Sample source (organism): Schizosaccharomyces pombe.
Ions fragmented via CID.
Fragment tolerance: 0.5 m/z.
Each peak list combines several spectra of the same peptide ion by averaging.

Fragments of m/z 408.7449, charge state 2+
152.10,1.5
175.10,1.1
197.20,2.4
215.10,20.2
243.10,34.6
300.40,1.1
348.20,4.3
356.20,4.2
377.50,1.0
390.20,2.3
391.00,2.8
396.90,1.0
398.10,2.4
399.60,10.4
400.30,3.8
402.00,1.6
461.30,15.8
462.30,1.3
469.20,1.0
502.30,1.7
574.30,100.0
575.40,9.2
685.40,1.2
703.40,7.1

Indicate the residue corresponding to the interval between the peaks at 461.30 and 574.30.
Delta = 113.00; match: leucine or isoleucine (L/I) (residue mass 113.08).

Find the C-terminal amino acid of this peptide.
K, that is, lysine.

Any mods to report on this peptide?
No, nothing to report.

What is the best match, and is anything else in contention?
1. LEILNSK - 98%

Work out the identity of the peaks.
m/z 215.10: a2
m/z 243.10: b2
m/z 348.20: y3
m/z 356.20: b3
m/z 399.60: p-H2O^2+
m/z 461.30: y4
m/z 462.30: y4 M+1
m/z 574.30: y5
m/z 575.40: y5 M+1
m/z 685.40: y6-H2O
m/z 703.40: y6